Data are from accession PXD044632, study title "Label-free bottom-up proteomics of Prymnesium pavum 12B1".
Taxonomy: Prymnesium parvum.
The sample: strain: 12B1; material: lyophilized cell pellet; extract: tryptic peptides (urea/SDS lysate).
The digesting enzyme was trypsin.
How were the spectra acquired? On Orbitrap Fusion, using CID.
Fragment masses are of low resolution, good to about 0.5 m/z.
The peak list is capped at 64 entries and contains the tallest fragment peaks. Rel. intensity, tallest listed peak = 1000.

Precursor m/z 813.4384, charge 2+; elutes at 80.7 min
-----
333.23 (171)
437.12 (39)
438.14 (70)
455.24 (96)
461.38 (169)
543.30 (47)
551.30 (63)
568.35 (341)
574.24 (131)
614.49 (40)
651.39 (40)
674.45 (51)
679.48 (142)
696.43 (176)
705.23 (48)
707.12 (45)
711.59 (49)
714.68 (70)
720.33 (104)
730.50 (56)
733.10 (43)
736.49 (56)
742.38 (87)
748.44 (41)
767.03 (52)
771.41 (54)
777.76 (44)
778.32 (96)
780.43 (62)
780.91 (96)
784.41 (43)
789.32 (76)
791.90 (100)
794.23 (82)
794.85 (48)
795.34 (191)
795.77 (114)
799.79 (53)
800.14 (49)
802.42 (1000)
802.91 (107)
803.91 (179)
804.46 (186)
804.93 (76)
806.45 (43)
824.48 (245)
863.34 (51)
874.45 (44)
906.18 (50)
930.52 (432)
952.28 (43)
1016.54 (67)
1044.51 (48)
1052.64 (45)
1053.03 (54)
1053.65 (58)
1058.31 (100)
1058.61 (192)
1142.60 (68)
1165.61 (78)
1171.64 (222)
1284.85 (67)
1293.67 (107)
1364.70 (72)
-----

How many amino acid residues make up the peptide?
It contains 15 residues.

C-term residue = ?
R = arginine.

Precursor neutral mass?
It comes to 1624.862 Da, via (m/z − 1.00728) × 2.

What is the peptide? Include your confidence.
AAAQLLQQPMLQASR
Assignment confidence: high
Other possibilities: n/a

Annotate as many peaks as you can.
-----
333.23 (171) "y3"
437.12 (39) "n/a"
438.14 (70) "n/a"
455.24 (96) "b5"
461.38 (169) "y4"
543.30 (47) "n/a"
551.30 (63) "b6-NH3"
568.35 (341) "b6"
574.24 (131) "y5"
614.49 (40) "n/a"
651.39 (40) "n/a"
674.45 (51) "n/a"
679.48 (142) "b7-NH3"
696.43 (176) "b7"
705.23 (48) "n/a"
707.12 (45) "n/a"
711.59 (49) "n/a"
714.68 (70) "n/a"
720.33 (104) "n/a"
730.50 (56) "n/a"
733.10 (43) "n/a"
736.49 (56) "n/a"
742.38 (87) "y13++"
748.44 (41) "n/a"
767.03 (52) "n/a"
771.41 (54) "n/a"
777.76 (44) "n/a"
778.32 (96) "n/a"
780.43 (62) "n/a"
780.91 (96) "n/a"
784.41 (43) "y7-H2O"
789.32 (76) "n/a"
791.90 (100) "n/a"
794.23 (82) "n/a"
794.85 (48) "n/a"
795.34 (191) "n/a"
795.77 (114) "n/a"
799.79 (53) "n/a"
800.14 (49) "n/a"
802.42 (1000) "y7"
802.91 (107) "n/a"
803.91 (179) "n/a"
804.46 (186) "precursor-H2O++"
804.93 (76) "n/a"
806.45 (43) "b8-H2O"
824.48 (245) "b8"
863.34 (51) "n/a"
874.45 (44) "n/a"
906.18 (50) "n/a"
930.52 (432) "y8"
952.28 (43) "n/a"
1016.54 (67) "n/a"
1044.51 (48) "n/a"
1052.64 (45) "b10"
1053.03 (54) "n/a"
1053.65 (58) "n/a"
1058.31 (100) "n/a"
1058.61 (192) "y9"
1142.60 (68) "n/a"
1165.61 (78) "b11"
1171.64 (222) "y10"
1284.85 (67) "y11"
1293.67 (107) "b12"
1364.70 (72) "b13"
-----

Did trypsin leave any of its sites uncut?
None present.

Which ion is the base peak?
The signal at m/z 802.42 is annotated y7: the last 7 residues (PMLQASR), charge 1+.

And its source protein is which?
Thioredoxin domain-containing protein (AB1Y20_003364, A0AB34JDV6), residues 56 to 70.